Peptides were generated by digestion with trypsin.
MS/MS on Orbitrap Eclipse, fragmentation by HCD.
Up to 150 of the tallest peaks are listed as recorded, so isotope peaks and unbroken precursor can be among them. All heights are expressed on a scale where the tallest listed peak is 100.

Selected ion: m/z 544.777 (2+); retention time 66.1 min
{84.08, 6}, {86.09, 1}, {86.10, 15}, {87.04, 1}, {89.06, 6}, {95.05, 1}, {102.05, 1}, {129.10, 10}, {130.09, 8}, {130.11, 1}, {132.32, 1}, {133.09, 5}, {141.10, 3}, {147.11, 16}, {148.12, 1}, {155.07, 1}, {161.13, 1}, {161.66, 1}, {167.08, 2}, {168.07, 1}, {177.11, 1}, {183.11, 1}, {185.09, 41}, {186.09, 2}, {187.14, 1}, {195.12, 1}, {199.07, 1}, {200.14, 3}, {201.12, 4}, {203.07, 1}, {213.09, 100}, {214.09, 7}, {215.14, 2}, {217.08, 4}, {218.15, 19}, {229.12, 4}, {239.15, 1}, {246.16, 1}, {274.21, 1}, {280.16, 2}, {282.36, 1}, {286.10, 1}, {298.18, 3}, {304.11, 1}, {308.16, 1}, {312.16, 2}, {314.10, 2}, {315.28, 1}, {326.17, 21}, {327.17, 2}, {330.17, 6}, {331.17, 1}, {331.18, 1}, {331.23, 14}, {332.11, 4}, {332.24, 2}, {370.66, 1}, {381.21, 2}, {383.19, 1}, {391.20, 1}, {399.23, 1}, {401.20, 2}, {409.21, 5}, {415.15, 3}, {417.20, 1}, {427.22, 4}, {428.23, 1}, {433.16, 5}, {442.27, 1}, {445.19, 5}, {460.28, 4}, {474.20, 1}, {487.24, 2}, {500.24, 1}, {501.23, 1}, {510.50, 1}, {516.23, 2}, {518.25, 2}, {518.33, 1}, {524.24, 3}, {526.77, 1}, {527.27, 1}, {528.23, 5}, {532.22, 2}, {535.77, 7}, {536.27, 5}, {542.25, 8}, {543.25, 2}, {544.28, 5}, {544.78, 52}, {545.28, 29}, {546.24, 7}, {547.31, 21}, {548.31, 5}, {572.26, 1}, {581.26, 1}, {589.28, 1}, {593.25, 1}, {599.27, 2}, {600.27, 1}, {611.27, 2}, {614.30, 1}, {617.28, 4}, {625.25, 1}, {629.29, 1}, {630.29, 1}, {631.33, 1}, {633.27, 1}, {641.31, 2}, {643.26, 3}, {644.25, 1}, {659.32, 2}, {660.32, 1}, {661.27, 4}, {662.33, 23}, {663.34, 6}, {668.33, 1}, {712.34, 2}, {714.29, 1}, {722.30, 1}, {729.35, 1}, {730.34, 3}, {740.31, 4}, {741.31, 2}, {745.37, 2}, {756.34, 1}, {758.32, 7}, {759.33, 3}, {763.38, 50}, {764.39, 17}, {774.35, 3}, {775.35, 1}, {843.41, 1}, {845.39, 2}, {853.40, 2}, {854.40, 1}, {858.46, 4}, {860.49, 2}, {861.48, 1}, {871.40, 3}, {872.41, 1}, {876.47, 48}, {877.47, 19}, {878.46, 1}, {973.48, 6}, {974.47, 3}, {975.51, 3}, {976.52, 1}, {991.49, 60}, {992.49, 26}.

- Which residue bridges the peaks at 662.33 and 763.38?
  The observed gap, 101.05, agrees with the residue mass of threonine (T), 101.05.

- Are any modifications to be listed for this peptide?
  No, none.

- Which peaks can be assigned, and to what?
  147.11 y1+ | 218.15 y2+ | 331.23 y3+ | 460.28 y4+ | 547.31 y5+ | 662.33 y6+ | 763.38 y7+ | 876.47 y8+ | 991.49 y9+ | 213.09 b2+ | 326.17 b3+ | 427.22 b4+ | 542.25 b5+ | 758.32 b7+ | 871.40 b8+ | 129.10 y1-H2O+ | 130.09 y1-NH3+ | 200.14 y2-H2O+ | 201.12 y2-NH3+ | 442.27 y4-H2O+ | 745.37 y7-H2O+ | 858.46 y8-H2O+ | 973.48 y9-H2O+ | 974.47 y9-NH3+ | 487.24 y9-H2O++ | 308.16 b3-H2O+ | 409.21 b4-H2O+ | 524.24 b5-H2O+ | 611.27 b6-H2O+ | 740.31 b7-H2O+ | 853.40 b8-H2O+ | 185.09 a2+ | 298.18 a3+ | 843.41 a8+ | 535.77 precursor-H2O++ | 544.78 precursor++ | 187.14 int(LT-CO) | 199.07 int(TD-H2O) | 203.07 int(DS) | 215.14 int(LT) | 217.08 int(TD) | 229.12 int(DL) | 286.10 int(TDS-H2O) | 304.11 int(TDS) | 312.16 int(DLT-H2O) | 314.10 int(DSE-H2O) | 330.17 int(DLT) | 332.11 int(DSE) | 401.20 int(SELA) | 417.20 int(LTDS) | 433.16 int(TDSE) | 445.19 int(DLTD) | 84.08 immonium K-NH3 | 86.10 immonium L/I | 102.05 immonium E | 130.11 y1-H2O+ isotope | 148.12 y1+ isotope | 186.09 a2+ isotope | 214.09 b2+ isotope | 327.17 b3+ isotope | 331.17 int(DLT) isotope | 332.24 y3+ isotope | 536.27 precursor-H2O++ isotope | 543.25 b5+ isotope | 545.28 precursor++ isotope | 548.31 y5+ isotope | 663.34 y6+ isotope | 741.31 b7-H2O+ isotope | 759.33 b7+ isotope | 764.39 y7+ isotope | 854.40 b8-H2O+ isotope | 872.41 b8+ isotope | 877.47 y8+ isotope | 878.46 y8+ 2nd isotope | 992.49 y9+ isotope

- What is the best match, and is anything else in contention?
  PDLTDSELAK
Estimated confidence: confident, 99%

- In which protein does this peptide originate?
  Ribulose bisphosphate carboxylase small subunit 1A, chloroplastic (RBCS-1A, P10795), residues 74 to 83 (not unique: other genes encoding it, 1).

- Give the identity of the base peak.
  The ion b2+ gives the peak at m/z 213.09; it corresponds to the first 2 residues (PD), charge 1+.